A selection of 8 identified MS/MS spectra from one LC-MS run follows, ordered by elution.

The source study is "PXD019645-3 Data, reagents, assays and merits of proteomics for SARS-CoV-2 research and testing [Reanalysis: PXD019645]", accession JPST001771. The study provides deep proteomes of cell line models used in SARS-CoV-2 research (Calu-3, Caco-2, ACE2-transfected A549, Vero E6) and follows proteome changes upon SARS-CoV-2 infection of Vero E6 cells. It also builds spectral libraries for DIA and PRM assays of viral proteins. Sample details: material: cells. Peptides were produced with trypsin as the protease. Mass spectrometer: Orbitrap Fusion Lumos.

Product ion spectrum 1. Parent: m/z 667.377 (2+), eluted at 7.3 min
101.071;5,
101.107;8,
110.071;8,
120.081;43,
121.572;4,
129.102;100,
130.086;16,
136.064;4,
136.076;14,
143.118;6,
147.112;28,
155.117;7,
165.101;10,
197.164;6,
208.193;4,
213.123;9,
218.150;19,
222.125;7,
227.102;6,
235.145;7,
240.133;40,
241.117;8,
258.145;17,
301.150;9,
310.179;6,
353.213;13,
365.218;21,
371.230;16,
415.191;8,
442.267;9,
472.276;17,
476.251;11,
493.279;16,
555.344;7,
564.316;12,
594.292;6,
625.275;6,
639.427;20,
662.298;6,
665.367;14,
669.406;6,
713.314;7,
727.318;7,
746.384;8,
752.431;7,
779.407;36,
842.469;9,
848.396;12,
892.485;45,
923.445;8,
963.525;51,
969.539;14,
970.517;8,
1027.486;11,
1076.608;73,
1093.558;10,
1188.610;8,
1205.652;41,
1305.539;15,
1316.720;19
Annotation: {"147.112": "y1", "218.150": "y2", "365.218": "y3", "493.279": "y4", "564.316": "y5", "665.367": "y6", "779.407": "y7", "892.485": "y8", "963.525": "y9", "1076.608": "y10", "1205.652": "y11", "258.145": "b2", "371.230": "b3", "442.267": "b4", "555.344": "b5", "969.539": "b9", "129.102": "y1-H2O", "130.086": "y1-NH3", "476.251": "y4-NH3", "1188.610": "y11-NH3", "240.133": "b2-H2O", "241.117": "b2-NH3", "353.213": "b3-H2O", "752.431": "b7-H2O", "101.107": "a1", "301.150": "internal TAQ", "415.191": "internal NTAQ", "101.071": "imm(Q)", "120.081": "imm(F)"}
Assignment: KELALNTAQFAK (prob. 99%)
PTMs: none; Observed mass: 1332.739 Da

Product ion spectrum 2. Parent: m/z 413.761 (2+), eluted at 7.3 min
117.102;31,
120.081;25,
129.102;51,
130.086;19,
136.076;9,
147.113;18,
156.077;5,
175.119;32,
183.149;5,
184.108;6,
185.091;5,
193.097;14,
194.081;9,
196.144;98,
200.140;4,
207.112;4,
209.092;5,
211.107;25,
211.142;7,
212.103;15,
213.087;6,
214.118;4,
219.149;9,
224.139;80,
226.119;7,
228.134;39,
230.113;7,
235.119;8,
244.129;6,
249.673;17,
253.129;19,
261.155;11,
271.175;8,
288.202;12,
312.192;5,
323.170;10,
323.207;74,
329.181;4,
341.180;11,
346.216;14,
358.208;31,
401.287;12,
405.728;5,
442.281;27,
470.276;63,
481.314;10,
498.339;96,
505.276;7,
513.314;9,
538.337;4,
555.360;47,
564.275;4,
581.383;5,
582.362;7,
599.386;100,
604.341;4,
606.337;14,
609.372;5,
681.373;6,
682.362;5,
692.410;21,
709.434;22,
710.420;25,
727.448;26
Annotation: {"175.119": "y1", "288.202": "y2", "401.287": "y3", "498.339": "y4", "249.673": "y4++", "599.386": "y5", "727.448": "y6", "228.134": "b2", "329.181": "b3", "271.175": "y2-NH3", "481.314": "y4-NH3", "582.362": "y5-NH3", "709.434": "y6-H2O", "710.420": "y6-NH3", "211.107": "b2-NH3", "200.140": "a2", "312.192": "internal TPL"}
Assignment: VQTPLLR (prob. 99%)
PTMs: none; Observed mass: 825.507 Da

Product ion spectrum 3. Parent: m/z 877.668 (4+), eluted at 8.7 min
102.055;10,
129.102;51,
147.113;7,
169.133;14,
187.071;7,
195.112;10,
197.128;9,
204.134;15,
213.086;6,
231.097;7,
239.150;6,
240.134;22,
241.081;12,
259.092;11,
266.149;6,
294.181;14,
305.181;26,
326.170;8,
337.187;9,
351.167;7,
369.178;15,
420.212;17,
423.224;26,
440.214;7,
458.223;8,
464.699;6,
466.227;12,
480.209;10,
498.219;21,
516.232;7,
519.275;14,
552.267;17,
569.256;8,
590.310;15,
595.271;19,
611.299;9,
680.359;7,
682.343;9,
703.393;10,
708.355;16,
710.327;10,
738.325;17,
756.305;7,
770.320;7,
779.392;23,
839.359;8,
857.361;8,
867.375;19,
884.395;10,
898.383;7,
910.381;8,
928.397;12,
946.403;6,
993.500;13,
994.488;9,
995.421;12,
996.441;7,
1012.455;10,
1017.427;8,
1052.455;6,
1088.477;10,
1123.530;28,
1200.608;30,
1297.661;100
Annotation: {"147.113": "y1", "204.134": "y2", "305.181": "y3", "420.212": "y4", "519.275": "y5", "590.310": "y6", "703.393": "y7", "1200.608": "y12", "1297.661": "y13", "259.092": "b2", "516.232": "b4", "946.403": "b8", "1017.427": "b9", "1088.477": "b10", "129.102": "y1-H2O", "241.081": "b2-H2O", "369.178": "b3-H2O", "498.219": "b4-H2O", "756.305": "b6-H2O", "857.361": "b7-H2O", "928.397": "b8-H2O", "464.699": "b8-H2O++", "102.055": "a1", "231.097": "a2", "169.133": "internal PV-CO", "187.071": "internal EG", "195.112": "internal PP", "197.128": "internal PV", "240.134": "internal AAP", "266.149": "internal APP", "294.181": "internal PPV", "326.170": "internal PVE", "337.187": "internal AAPP", "423.224": "internal PPVE", "466.227": "internal PPAAE", "552.267": "internal PPVEE", "595.271": "internal PPAAEE", "611.299": "internal PAAEEL"}
Assignment: EEKEEETAAAPPVEEGEEQKPPAAEELAVDTGK (prob. 90%)
PTMs: none; Observed mass: 3506.643 Da

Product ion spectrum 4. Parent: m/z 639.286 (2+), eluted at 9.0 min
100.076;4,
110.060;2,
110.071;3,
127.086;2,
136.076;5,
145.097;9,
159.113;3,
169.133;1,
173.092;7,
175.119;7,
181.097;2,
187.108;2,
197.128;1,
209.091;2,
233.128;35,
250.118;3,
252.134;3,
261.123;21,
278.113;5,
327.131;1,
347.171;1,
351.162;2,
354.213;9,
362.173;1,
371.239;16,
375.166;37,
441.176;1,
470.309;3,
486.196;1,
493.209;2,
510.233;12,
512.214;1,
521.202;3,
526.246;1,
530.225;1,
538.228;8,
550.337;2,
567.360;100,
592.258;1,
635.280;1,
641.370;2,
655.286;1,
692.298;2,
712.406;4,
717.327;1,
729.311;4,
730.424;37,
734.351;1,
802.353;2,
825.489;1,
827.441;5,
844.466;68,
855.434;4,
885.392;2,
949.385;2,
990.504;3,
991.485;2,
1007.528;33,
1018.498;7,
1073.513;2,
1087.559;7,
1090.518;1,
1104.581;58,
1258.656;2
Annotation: {"175.119": "y1", "526.246": "y4", "655.286": "y5", "802.353": "y6", "949.385": "y7", "885.392": "y7-CH4SO", "136.076": "imm(Y)"}
Assignment: AGTVM[Oxidation]FEYGMR (prob. 90%)
PTMs: oxidation on M5; Observed mass: 1276.557 Da

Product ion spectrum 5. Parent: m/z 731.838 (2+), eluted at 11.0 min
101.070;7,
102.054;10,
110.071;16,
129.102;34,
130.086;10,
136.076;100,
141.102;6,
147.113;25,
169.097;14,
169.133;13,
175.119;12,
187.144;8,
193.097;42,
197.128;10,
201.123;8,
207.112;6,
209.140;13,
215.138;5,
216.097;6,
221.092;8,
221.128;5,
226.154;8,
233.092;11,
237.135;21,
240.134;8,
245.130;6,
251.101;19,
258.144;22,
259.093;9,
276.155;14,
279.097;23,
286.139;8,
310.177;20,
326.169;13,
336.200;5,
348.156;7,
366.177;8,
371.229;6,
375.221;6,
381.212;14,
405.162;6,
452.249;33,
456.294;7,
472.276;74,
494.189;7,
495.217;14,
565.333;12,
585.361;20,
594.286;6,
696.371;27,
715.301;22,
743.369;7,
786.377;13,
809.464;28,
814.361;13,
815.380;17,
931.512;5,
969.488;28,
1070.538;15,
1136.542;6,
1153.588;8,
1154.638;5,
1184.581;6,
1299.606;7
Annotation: {"147.113": "y1", "310.177": "y2", "381.212": "y3", "452.249": "y4", "565.333": "y5", "696.371": "y6", "809.464": "y7", "969.488": "y8", "1070.538": "y9", "1184.581": "y10", "1299.606": "y11", "279.097": "b2", "494.189": "b4", "129.102": "y1-H2O", "130.086": "y1-NH3", "251.101": "a2", "405.162": "internal C[Carbamidomethyl]LM", "136.076": "imm(Y)"}
Assignment: YDNTC[Carbamidomethyl]LMIAAYK (prob. 99%)
PTMs: carbamidomethylation on C5; Observed mass: 1461.661 Da

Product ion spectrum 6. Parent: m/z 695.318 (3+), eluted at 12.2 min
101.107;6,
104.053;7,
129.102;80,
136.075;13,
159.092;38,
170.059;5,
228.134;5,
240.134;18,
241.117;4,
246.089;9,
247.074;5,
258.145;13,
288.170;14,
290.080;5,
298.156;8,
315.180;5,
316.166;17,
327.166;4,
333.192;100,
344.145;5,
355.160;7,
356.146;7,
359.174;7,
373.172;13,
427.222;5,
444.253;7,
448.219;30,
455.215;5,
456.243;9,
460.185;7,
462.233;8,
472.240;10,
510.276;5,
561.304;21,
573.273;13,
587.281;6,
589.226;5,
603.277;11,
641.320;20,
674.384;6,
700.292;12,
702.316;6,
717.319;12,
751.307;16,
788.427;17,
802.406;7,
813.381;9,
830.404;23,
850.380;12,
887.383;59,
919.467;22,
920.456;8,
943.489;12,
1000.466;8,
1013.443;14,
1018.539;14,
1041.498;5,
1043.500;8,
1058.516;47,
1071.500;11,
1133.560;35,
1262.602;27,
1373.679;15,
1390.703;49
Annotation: {"462.233": "y3", "751.307": "y5", "850.380": "y6", "1013.443": "y7", "510.276": "b6", "641.320": "b7", "887.383": "b9", "1000.466": "b10", "1071.500": "b11", "129.102": "y1-H2O", "258.145": "y2-H2O", "573.273": "y4-H2O", "240.134": "internal PAA", "246.089": "internal GGM", "101.107": "imm(K)", "104.053": "imm(M)", "136.075": "imm(Y)", "159.092": "imm(W)"}
Assignment: RPAAGGMMDLAYVC[Carbamidomethyl]EWEK (prob. 85%); RPAAGGMMDLAYVC[Carbamidomethyl]EEWK (prob. 5%)
The order of two neighbouring residues is in doubt.
PTMs: carbamidomethylation on C14; Observed mass: 2082.932 Da

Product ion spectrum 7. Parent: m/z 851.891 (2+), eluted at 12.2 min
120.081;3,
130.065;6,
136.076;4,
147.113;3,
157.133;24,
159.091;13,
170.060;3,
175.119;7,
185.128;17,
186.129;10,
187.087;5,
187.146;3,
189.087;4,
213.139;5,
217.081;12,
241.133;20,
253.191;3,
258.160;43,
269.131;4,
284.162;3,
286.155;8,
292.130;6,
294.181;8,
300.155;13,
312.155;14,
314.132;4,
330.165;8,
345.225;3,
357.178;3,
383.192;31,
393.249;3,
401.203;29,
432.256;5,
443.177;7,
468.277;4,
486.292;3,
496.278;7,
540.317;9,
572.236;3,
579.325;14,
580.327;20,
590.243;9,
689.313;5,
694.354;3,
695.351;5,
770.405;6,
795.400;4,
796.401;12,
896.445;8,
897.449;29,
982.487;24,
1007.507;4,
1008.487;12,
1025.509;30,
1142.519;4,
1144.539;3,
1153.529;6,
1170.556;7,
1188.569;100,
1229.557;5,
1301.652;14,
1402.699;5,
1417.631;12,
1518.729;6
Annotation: {"147.113": "y1", "294.181": "y2", "393.249": "y3", "540.317": "y4", "770.405": "y6", "982.487": "y8", "1142.519": "y9", "1229.557": "y10", "1417.631": "y12", "286.155": "b2", "258.160": "a2", "120.081": "imm(F)", "159.091": "imm(W)"}
Assignment: WVSTSC[Carbamidomethyl]PDTEFVFK (prob. 99%)
PTMs: carbamidomethylation on C6; Observed mass: 1701.767 Da

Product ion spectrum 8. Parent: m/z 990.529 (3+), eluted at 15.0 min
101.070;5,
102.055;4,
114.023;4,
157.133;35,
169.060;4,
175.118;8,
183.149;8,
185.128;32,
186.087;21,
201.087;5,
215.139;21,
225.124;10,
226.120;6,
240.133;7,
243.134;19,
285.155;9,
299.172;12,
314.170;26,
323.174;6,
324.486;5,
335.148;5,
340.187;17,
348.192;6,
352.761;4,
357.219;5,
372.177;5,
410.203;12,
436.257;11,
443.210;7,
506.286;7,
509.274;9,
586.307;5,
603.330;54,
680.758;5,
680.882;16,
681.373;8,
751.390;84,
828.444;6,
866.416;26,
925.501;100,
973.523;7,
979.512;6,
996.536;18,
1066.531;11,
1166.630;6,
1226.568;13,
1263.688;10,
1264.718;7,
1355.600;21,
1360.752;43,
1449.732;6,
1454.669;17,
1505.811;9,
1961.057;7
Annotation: {"175.118": "y1", "506.286": "y4", "603.330": "y5", "828.444": "y7", "925.501": "y8", "996.536": "y9", "1166.630": "y11", "1263.688": "y12", "1360.752": "y13", "680.882": "y13++", "185.128": "b2", "314.170": "b3", "586.307": "y5-NH3", "979.512": "y9-NH3", "157.133": "a2", "215.139": "internal LE-CO", "225.124": "internal LE-H2O", "226.120": "internal PQ", "243.134": "internal LE", "340.187": "internal LEP", "372.177": "internal ELE", "436.257": "internal PPGLA", "101.070": "imm(Q)", "102.055": "imm(E)"}
Assignment: ALELEPLELEGSLAGSPPGLAPPQPPPHR (prob. 90%)
PTMs: none; Observed mass: 2968.565 Da